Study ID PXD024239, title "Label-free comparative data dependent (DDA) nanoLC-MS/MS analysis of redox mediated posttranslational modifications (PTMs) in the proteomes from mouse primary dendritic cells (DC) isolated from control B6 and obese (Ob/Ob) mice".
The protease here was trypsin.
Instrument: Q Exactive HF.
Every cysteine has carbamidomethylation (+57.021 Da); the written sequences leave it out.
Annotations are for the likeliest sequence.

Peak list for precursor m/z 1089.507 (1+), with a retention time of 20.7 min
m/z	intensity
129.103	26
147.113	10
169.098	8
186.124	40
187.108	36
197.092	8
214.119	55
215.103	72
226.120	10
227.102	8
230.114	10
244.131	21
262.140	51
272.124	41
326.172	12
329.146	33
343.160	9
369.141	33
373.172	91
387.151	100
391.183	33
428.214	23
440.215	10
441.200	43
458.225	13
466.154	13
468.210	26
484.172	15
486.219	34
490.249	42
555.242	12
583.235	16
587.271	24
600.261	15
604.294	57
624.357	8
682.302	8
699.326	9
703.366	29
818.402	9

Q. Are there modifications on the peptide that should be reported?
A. No modification to report.

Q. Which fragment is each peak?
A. [(147.113, "y1"), (262.140, "y2"), (391.183, "y3"), (490.249, "y4"), (604.294, "y5"), (703.366, "y6"), (272.124, "b3"), (387.151, "b4"), (486.219, "b5"), (600.261, "b6"), (699.326, "b7"), (129.103, "y1-H2O"), (373.172, "y3-H2O"), (587.271, "y5-NH3"), (468.210, "b5-H2O"), (583.235, "b6-NH3"), (682.302, "b7-NH3"), (244.131, "a3"), (458.225, "a5"), (186.124, "int. VN-CO"), (187.108, "int. DV-CO"), (214.119, "int. VN"), (215.103, "int. DV"), (329.146, "int. DVN"), (343.160, "int. NVE"), (428.214, "int. VDVN")]

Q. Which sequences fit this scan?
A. GDVDVNVEDK [very strong, 99%]